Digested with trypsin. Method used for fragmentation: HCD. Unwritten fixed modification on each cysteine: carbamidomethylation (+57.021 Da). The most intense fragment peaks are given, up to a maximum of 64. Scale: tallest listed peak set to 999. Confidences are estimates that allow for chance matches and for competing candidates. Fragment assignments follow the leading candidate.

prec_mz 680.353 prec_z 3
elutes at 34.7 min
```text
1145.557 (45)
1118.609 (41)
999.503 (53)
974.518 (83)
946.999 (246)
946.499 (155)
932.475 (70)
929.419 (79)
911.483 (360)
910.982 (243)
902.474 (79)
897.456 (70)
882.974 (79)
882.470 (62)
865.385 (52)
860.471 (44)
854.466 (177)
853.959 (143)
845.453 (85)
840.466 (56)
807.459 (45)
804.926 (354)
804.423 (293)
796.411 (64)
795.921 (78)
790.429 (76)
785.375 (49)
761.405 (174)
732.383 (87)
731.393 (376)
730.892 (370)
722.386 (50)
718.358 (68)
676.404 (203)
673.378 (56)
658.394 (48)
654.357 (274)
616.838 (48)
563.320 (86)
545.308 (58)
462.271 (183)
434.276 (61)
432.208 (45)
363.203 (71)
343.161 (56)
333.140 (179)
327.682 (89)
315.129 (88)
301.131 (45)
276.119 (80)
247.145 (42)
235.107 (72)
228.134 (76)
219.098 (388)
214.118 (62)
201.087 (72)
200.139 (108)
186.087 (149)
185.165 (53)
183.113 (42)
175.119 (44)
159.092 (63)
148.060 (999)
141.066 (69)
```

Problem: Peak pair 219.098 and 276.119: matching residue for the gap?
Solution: The gap equals 57.021 and corresponds to glycine (G), which has a residue mass of 57.021.

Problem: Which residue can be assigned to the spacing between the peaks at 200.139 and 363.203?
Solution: Taking the difference yields 163.064, in agreement with tyrosine (Y), residue mass 163.063.

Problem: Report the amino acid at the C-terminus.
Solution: Glutamate, written E.

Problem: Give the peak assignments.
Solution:
- 148.060: y1
- 219.098: y2
- 276.119: y3
- 333.140: y4
- 432.208: y5
- 200.139: b2
- 363.203: b3
- 462.271: b4
- 563.320: b5
- 676.404: b6
- 616.838: b11++
- 673.378: b12++
- 730.892: b13++
- 804.423: b14++
- 853.959: b15++
- 882.470: b16++
- 910.982: b17++
- 946.499: b18++
- 201.087: y2-H2O
- 315.129: y4-H2O
- 183.113: b2-NH3
- 545.308: b5-H2O
- 658.394: b6-H2O
- 845.453: b15-NH3++
- 902.474: b17-NH3++
- 434.276: a4
- 186.087: internal GQ
- 214.118: internal VGG
- 228.134: internal NL
- 235.107: internal AY
- 247.145: internal FV
- 343.161: internal NLD
- 731.393: b13++ 13C
- 804.926: b14++ 13C
- 854.466: b15++ 13C
- 882.974: b16++ 13C
- 911.483: b17++ 13C
- 946.999: b18++ 13C

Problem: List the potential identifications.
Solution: KAYVTLKEGQNLDFVGGAE
ID confidence: confident, 99%

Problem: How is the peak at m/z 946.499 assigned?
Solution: The signal at m/z 946.499 corresponds to b18++, namely the first 18 residues (KAYVTLKEGQNLDFVGGA), charge 2+.

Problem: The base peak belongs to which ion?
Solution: Assignment for m/z 148.060: y1, i.e. the last residue (E), charge 1+.